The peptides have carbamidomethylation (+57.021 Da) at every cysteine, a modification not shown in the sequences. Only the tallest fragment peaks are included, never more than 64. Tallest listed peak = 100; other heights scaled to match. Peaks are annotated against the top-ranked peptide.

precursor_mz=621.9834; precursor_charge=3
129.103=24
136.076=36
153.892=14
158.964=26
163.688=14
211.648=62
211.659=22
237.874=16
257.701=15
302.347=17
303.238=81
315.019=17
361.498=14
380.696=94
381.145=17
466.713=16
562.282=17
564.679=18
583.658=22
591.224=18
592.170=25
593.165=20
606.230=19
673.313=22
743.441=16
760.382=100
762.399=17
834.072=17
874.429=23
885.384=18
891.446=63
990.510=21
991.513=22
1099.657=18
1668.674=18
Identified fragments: 562.282 y5; 760.382 y7; 380.696 y7^2; 874.429 y8; 762.399 b6; 891.446 b7; 990.510 b8; 129.103 y1-H2O; 136.076 immonium Y; 991.513 b8 M+1
Interpretation: LKELDYEVNPTQTEGK (90%)
Mods: none
Calculated mass: 1862.9262 Da
Precursor mass error: +1.2 ppm
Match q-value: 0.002
Protein match: Photosystem II assembly factor Ycf39 (ycf39, P74429)
Precursor neutral mass: 1862.928 Da
Residues the ladder does not order: L1-Y6, P10-T11, Q12-K16

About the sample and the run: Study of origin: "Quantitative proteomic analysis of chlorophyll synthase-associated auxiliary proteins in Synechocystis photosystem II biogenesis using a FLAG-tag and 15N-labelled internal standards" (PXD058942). The sample material stems from Synechocystis sp. PCC 6803. The study examines how chlorophyll synthase (ChlG) associates with Ycf39 and the high-light-inducible proteins HliC and HliD during photosystem II biogenesis in Synechocystis. FLAG-tagged ChlG complexes were pulled down from thylakoid membranes and quantified by mass spectrometry against 15N-labelled artificial protein standards. The deposited runs are two replicate pulldowns from the HliC knock-out strain after a shift to high light. Digestion was done with trypsin. MS used: Q Exactive HF.